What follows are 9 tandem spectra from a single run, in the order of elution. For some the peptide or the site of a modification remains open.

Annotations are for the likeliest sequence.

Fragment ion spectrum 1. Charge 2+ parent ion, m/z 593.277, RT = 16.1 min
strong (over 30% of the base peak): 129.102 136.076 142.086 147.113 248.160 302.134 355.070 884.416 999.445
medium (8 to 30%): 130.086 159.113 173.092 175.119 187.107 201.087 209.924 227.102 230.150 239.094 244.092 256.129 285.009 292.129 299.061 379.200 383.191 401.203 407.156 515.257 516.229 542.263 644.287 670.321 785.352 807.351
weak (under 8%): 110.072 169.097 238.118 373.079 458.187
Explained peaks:
147.11: y1
248.16: y2
379.20: y3
542.26: y4
670.32: y6
785.35: y7
884.42: y8
999.45: y9
302.13: b2
401.20: b3
516.23: b4
644.29: b6
807.35: b7
129.10: y1-H2O
130.09: y1-NH3
230.15: y2-H2O
383.19: b3-H2O
159.11: a1
244.09: int. DGA
292.13: int. GAY
407.16: int. DGAY
136.08: immonium Y
Matches:
- K(cm)DVDGAYMTK	75%
- something unlisted	25%

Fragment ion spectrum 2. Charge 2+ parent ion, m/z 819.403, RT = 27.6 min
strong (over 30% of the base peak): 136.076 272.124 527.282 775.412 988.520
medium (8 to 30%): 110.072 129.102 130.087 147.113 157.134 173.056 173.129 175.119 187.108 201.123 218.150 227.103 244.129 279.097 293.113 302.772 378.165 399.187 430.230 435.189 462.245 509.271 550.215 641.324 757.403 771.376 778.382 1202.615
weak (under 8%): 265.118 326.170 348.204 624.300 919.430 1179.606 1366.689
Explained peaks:
147.11: y1
218.15: y2
430.23: y4
527.28: y5
641.32: y6
778.38: y7
988.52: y9
1202.62: y11
173.06: b2
272.12: b3
435.19: b4
550.22: b5
129.10: y1-H2O
130.09: y1-NH3
201.12: y2-NH3
509.27: y5-H2O
624.30: y6-NH3
244.13: a3
279.10: int. YD
348.20: int. PLH
378.17: int. VYD
462.25: int. PLHN
110.07: immonium H
136.08: immonium Y
Matches:
- DGVYDVPLHNPPDAK at M+1	99%

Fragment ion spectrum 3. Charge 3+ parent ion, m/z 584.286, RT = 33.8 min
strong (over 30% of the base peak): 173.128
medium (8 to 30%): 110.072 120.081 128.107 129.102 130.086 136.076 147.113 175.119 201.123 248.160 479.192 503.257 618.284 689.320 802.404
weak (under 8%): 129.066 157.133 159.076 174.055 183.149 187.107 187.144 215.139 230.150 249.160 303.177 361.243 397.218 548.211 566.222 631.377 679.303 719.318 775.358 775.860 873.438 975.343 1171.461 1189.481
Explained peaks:
175.12: y1
303.18: y2
503.26: y4
618.28: y5
689.32: y6
802.40: y7
873.44: y8
479.19: b4
566.22: b5
679.30: b6
120.08: b2-H2O^2
548.21: b5-H2O
Matches:
- KQC(triox)ASLQAAIADAEQR	85%
- something unlisted	15%

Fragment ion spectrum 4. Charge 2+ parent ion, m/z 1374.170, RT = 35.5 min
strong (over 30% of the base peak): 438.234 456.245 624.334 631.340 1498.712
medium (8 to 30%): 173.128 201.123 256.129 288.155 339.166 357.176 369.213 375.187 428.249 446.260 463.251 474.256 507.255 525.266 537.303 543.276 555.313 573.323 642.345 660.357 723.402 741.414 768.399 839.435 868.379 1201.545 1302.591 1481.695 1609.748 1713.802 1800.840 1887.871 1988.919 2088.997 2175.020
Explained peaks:
463.25: y4
631.34: y6
768.40: y7
839.44: y8
1201.55: y11
1302.59: y12
1498.71: y14
1713.80: y16
1800.84: y17
1887.87: y18
1988.92: y19
2175.02: y21
201.12: b2
288.16: b3
375.19: b4
474.26: b5
573.32: b6
660.36: b7
1481.70: y14-NH3
1609.75: y15-NH3
357.18: b4-H2O
456.25: b5-H2O
555.31: b6-H2O
642.35: b7-H2O
741.41: b8-H2O
173.13: a2
446.26: a5
Matches:
- SLSSVVSVTSSSQPVTC(mmts)NVAHPATNTK	99%

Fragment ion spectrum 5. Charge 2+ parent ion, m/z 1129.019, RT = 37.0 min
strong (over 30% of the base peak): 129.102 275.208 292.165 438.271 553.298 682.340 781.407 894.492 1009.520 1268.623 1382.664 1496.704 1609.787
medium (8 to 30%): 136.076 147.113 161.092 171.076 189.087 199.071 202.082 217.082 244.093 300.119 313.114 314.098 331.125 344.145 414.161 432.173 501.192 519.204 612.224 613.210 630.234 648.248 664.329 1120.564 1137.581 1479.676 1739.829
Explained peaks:
147.11: y1
275.21: y2
438.27: y3
553.30: y4
682.34: y5
781.41: y6
894.49: y7
1009.52: y8
1137.58: y9
1268.62: y10
1382.66: y11
1496.70: y12
1609.79: y13
189.09: b2
432.17: b4
519.20: b5
648.25: b6
129.10: y1-H2O
664.33: y5-H2O
1479.68: y12-NH3
171.08: b2-H2O
300.12: b3-H2O
414.16: b4-H2O
501.19: b5-H2O
630.23: b6-H2O
161.09: a2
199.07: int. SQ(deam)-H2O
202.08: int. NS
217.08: int. SQ(deam)
244.09: int. Q(deam)N
292.17: int. YK
313.11: int. SQ(deam)N-H2O
331.13: int. SQ(deam)N
344.15: int. VED
136.08: immonium Y
Matches:
- TSQ(deam)NSELNNMQDLVEDYKK	80%
- TSQN(deam)SELNNMQDLVEDYKK	15%

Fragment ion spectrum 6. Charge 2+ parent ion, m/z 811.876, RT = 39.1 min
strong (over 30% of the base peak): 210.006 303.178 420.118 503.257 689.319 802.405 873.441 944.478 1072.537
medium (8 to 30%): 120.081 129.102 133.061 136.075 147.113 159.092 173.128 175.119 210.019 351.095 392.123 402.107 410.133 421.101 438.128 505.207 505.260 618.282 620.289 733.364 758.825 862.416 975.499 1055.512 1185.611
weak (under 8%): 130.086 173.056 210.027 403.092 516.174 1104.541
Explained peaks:
175.12: y1
303.18: y2
503.26: y4
618.28: y5
689.32: y6
802.41: y7
873.44: y8
944.48: y9
1072.54: y10
1185.61: y11
351.10: b3
438.13: b4
1055.51: y10-NH3
420.12: b4-H2O
421.10: b4-NH3
410.13: a4
Matches:
- QC(triox)ASLQAAIADAEQR	85%
- something unlisted	15%

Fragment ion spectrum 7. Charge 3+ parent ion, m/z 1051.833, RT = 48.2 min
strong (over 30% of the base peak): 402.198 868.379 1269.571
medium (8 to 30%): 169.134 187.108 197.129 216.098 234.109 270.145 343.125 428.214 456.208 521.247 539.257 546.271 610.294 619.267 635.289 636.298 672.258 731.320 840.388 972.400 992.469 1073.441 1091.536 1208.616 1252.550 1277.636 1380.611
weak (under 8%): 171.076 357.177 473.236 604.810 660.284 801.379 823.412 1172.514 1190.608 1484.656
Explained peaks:
234.11: y2
402.20: y4
539.26: y5
610.29: y6
823.41: y8
972.40: y9
1073.44: y10
1172.51: y11
1269.57: y12
635.29: y12^2
1484.66: y14
216.10: b2
473.24: b5
636.30: b6
1208.62: b12
521.25: y5-H2O
1252.55: y12-NH3
1380.61: y13-NH3
343.13: b4-NH3
456.21: b5-NH3
619.27: b6-NH3
992.47: b10-H2O
1091.54: b11-H2O
1190.61: b12-H2O
1277.64: b13-H2O
169.13: int. PV-CO
187.11: int. SV
197.13: int. PV
270.15: int. PAT
660.28: int. PVTC(mmts)NV
Matches:
- QSSGLYSLSSVVSVTSSSQPVTC(mmts)NVAHPATN	90%

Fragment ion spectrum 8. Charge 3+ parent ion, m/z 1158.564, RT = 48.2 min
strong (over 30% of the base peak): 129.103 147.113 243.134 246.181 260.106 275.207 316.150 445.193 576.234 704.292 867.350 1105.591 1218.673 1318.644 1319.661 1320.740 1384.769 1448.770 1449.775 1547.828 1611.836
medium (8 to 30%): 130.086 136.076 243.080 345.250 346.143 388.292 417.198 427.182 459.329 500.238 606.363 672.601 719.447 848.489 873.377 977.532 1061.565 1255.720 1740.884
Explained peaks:
147.11: y1
246.18: y2
345.25: y3
1318.64: y12
346.14: b3
873.38: b8
129.10: y1-H2O
130.09: y1-NH3
136.08: immonium Y
Matches:
- VMDINDNAPVFSQSVYTASIEENSDANTLVVK at M+3	60%
- something unlisted	40%

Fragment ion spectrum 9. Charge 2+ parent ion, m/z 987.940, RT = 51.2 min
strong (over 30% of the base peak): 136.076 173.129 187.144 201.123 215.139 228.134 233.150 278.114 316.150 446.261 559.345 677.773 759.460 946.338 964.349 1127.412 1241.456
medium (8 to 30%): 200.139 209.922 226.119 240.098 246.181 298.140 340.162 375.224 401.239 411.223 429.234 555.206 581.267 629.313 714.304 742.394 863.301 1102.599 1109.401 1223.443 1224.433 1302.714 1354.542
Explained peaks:
233.15: y2
714.30: b7
863.30: b8
964.35: b9
1127.41: b10
1241.46: b11
1354.54: b12
215.14: y2-H2O
581.27: b6-H2O
946.34: b9-H2O
1109.40: b10-H2O
1223.44: b11-H2O
1224.43: b11-NH3
173.13: int. LS-CO
200.14: int. NL-CO
201.12: int. LS
226.12: int. PQ
228.13: int. NL
278.11: int. YN
340.16: int. PQN
136.08: immonium Y
Matches:
- TPQNSADC(mmts)TYNLSSTLTL	90%

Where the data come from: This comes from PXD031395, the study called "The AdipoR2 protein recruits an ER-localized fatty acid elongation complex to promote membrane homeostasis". The study's record names Caenorhabditis elegans and Homo sapiens. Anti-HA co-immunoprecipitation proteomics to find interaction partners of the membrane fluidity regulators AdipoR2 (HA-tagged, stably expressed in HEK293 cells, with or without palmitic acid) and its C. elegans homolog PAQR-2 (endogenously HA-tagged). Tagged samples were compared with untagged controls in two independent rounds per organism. Conditions of this sample: strain: HEK293; material: cells; genotype: HA::AdipoR2 stable expression; extract: anti-HA immunoprecipitate; method: Q Exactive HF, HCD. The proteins were cleaved with trypsin. Tandem mass spectra were obtained by HCD.